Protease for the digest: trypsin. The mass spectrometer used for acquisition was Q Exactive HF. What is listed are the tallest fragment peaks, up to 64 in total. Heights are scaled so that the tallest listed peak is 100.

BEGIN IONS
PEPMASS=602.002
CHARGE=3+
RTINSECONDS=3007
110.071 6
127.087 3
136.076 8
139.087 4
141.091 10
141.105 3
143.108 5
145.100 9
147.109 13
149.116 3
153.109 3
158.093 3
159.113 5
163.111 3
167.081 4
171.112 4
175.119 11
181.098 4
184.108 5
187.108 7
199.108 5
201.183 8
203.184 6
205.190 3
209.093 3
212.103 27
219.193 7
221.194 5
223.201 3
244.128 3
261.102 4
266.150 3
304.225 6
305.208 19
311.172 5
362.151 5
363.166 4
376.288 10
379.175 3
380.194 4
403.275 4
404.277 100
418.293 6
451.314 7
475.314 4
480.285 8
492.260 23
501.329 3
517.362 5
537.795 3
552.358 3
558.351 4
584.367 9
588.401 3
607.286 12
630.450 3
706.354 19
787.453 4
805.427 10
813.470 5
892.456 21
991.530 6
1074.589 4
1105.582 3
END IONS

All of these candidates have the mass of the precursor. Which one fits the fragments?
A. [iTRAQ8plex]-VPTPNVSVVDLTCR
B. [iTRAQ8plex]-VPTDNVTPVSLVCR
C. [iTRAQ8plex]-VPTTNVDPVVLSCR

A: [iTRAQ8plex]-VPTPNVSVVDLTCR. Ion matches (b and y): 12 for A, 3 for B and 3 for C.

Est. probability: 0.99
Explained peaks: 175.119 y1 | 379.175 y3 | 492.260 y4 | 607.286 y5 | 706.354 y6 | 805.427 y7 | 892.456 y8 | 991.530 y9 | 1105.582 y10 | 404.277 b1 | 501.329 b2 | 813.470 b5 | 158.093 y1-NH3 | 261.102 y2-NH3 | 362.151 y3-NH3 | 584.367 b3-H2O | 376.288 a1 | 159.113 internal-VS-CO | 171.112 internal-PT-CO | 181.098 internal-PT-H2O | 184.108 internal-PN-CO | 187.108 internal-VS | 199.108 internal-PT | 212.103 internal-PN | 311.172 internal-PNV